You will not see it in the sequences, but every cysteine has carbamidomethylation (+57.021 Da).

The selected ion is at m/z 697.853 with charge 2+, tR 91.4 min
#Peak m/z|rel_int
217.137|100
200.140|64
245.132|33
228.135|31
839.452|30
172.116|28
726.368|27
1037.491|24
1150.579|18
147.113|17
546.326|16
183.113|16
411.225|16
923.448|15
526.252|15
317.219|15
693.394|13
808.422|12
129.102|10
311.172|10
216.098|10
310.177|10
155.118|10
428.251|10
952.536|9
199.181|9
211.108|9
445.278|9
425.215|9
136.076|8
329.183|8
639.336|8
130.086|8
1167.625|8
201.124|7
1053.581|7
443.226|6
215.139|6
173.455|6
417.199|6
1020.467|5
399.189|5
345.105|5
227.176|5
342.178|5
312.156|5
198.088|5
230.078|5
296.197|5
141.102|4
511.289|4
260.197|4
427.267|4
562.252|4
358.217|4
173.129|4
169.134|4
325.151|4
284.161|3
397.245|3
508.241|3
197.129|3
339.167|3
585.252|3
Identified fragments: 217.137 [a(2)], 245.132 [b(2)], 1037.491 [y(9)], 1150.579 [y(10)], 147.113 [y(1)], 546.326 [y(5)], 923.448 [y(8)], 317.219 [y(3)], 693.394 [y(6)], 808.422 [y(7)], 129.102 [y(1)-18], 428.251 [y(4)-17], 445.278 [y(4)], 130.086 [y(1)-17], 1020.467 [y(9)-17], 345.105 [internal NDD], 260.197 [y(2)], 427.267 [y(4)-18], 358.217 [b(3)]
Peptide call: MLLNDDFTQGLK (secure)
Modified residues: none
Formula: C61H99N15O20S
Theoretical neutral mass: 1393.6912 Da
Matched intensity: 42%
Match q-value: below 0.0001
Organism: Fusobacterium nucleatum
Measured neutral mass: 1393.691 Da
Apparently also in the isolation window: NLNTIISIDTYK/2 at m/z 697.88, with 228.135 [b(2)], 310.177 [y(2)], 342.178 [b(3)], 411.225 [y(3)], 443.226 [b(4)], 526.252 [y(4)], 639.336 [y(5)], 726.368 [y(6)], 839.452 [y(7)], 952.536 [y(8)], 1053.581 [y(9)], 1167.625 [y(10)]

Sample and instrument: Sample: Fusobacterium nucleatum subsp. nucleatum ATCC 23726. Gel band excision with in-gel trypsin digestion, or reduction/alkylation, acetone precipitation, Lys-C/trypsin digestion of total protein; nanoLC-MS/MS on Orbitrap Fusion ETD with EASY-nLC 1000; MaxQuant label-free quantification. Recorded for this sample: strain: ATCC 23726; material: cells; genome: NZ_CP028109.1. Proteins were digested with trypsin. The fragmentation method was HCD, and the measurements were made on Orbitrap Fusion.